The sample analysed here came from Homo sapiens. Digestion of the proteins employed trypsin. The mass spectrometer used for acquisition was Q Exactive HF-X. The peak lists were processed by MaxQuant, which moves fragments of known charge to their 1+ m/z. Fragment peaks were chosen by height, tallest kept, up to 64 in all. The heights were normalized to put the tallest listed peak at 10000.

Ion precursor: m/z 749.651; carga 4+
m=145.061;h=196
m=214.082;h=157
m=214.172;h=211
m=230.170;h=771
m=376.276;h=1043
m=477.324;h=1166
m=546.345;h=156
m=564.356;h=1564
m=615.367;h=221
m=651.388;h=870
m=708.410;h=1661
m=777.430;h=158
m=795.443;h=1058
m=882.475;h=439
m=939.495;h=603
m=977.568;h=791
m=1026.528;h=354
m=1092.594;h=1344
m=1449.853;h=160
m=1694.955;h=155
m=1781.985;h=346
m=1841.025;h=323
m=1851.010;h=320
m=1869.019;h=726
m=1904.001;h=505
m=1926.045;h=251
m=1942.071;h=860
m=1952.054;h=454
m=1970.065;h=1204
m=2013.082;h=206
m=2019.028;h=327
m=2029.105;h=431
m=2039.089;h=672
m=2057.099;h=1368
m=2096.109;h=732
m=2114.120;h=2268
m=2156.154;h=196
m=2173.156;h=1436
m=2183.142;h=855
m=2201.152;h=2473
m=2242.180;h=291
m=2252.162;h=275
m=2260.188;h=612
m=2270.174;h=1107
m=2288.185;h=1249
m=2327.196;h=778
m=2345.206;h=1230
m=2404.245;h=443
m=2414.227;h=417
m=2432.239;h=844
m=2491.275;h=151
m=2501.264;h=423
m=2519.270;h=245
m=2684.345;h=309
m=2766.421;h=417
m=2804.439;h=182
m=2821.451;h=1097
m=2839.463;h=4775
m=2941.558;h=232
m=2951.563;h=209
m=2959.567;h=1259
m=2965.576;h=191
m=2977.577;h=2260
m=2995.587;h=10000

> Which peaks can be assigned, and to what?
376.276 is y1 +K(tmt); 477.324 is y2 +T; 564.356 is y3 +S; 651.388 is y4 +S; 708.410 is y5 +G; 795.443 is y6 +S; 882.475 is y7 +S; 939.495 is y8 +G; 1026.528 is y9 +S; 1904.001 is y16; 2019.028 is y17 +D; 977.568 is b5; 1092.594 is b6 +D; 1449.853 is b7 +K(tmt); 1694.955 is b10 +GST; 1781.985 is b11 +S; 1869.019 is b12 +S; 1970.065 is b13 +T; 2057.099 is b14 +S; 2114.120 is b15 +G; 2201.152 is b16 +S; 2288.185 is b17 +S; 2345.206 is b18 +G; 2432.239 is b19 +S; 2519.270 is b20 +S; 546.345 is y3-H2O; 777.430 is y6-H2O; 1851.010 is b12-H2O; 1952.054 is b13-H2O; 2039.089 is b14-H2O; 2096.109 is b15-H2O; 2183.142 is b16-H2O; 2270.174 is b17-H2O; 2327.196 is b18-H2O; 2414.227 is b19-H2O; 2501.264 is b20-H2O; 1841.025 is a12; 1942.071 is a13; 2029.105 is a14; 2173.156 is a16; 2260.188 is a17; 2404.245 is a19; 2491.275 is a20; 2995.587 is precursor; 145.061 is int(GS); 230.170 is tag ion

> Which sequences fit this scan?
(tmt)-TSSK(tmt)DDK(tmt)GSTSSTSGSSGSSTK(tmt) [very high]

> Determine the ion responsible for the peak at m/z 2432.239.
m/z 2432.239 represents b19, namely the first 19 residues (TSSKDDKGSTSSTSGSSGS), charge 1+.

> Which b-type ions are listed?
b5, b6, b7, b10, b11, b12, b13, b14, b15, b16, b17, b18, b19 and b20.